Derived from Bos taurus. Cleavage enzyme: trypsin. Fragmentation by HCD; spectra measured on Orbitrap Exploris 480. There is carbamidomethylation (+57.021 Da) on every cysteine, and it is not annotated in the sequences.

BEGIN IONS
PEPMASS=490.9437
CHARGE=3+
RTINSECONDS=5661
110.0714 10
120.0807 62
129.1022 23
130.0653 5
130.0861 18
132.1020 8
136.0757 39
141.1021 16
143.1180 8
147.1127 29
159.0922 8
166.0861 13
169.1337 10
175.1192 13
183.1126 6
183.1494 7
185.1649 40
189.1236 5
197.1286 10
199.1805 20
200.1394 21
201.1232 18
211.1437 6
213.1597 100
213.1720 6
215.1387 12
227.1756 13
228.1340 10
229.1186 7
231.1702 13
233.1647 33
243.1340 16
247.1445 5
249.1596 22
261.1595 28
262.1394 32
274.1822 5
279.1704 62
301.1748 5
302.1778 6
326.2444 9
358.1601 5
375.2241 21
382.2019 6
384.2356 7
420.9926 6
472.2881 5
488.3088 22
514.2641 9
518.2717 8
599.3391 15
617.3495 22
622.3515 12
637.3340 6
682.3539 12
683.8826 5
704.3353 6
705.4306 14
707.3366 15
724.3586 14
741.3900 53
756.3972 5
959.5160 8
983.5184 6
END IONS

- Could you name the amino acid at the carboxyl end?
  K, lysine.

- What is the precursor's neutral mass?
  1469.809 Da [(m/z − 1.00728) × 3].

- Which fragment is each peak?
  147.11 y1; 262.14 y2; 375.22 y3; 488.31 y4; 617.35 y5; 622.35 y10²⁺; 228.13 b2; 384.24 b3; 249.16 b4²⁺; 741.39 b6; 983.52 b8; 129.10 y1-H2O; 130.09 y1-NH3; 599.34 y5-H2O; 724.36 b6-NH3; 200.14 a2; 358.16 int(IED); 514.26 int(RIED)

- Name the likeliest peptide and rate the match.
  NIRIEDIELLDK - 0.99

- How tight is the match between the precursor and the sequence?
  Compared with the calculated m/z (490.9436), the error amounts to +0.2 ppm.

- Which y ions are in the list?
  y1, y2, y3, y4, y5 and y10.

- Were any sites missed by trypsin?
  It contains 1, located after R3.

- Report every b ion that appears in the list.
  b2, b3, b4, b6 and b8.